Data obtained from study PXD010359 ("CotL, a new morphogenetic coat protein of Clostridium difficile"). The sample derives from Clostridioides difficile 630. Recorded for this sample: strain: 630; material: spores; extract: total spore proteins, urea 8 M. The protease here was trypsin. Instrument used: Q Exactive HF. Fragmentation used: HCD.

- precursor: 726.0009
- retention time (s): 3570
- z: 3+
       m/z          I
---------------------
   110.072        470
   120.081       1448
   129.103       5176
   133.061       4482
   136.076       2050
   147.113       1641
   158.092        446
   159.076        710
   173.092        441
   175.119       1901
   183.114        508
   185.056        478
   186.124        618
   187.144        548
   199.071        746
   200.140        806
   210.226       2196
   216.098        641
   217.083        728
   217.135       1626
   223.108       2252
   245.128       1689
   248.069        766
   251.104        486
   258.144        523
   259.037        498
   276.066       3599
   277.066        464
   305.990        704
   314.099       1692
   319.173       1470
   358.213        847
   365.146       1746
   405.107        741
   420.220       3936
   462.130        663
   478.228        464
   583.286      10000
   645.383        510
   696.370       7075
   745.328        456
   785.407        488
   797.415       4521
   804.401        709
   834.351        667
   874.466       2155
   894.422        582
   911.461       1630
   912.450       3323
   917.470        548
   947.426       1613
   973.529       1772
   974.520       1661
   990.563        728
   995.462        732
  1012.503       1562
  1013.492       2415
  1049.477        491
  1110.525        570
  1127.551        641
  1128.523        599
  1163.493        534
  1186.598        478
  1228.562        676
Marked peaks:
- 175.119: y1 +R
- 319.173: y3 +GS
- 420.220: y4 +T
- 583.286: y5 +Y
- 696.370: y6 +L
- 797.415: y7 +T
- 912.450: y8 +N(+0.98)
- 1013.492: y9 +T
- 1128.523: y10 +D
- 276.066: b2 +DC(+57.02)
- 405.107: b3 +E
- 462.130: b4 +G
- 834.351: b7 +KPF
- 947.426: b8 +L
- 1163.493: b10 +TD
- 158.092: y1-NH3
- 245.128: y2-NH3
- 894.422: y8-H2O
- 1110.525: y10-H2O
- 248.069: a2
- 159.076: TG internal
- 186.124: GK internal
- 199.071: TD-H2O internal
- 217.083: TD internal
- 358.213: PFL internal
- 120.081: immonium F
- 136.076: immonium Y
Top candidate: DC(+57.02)EGKPFLTDTN(+0.98)TLYTGSR
Probability: 0.90
Not ruled out: n/a
Error: +0.9 ppm
Bonds covered: 14 of 18
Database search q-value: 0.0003
Protein match: Ferredoxin (CD630_02950, Q18D37)
Protein positions: 72-90
Stretches of unproven order: D1-C2, K5-F7, G17-S18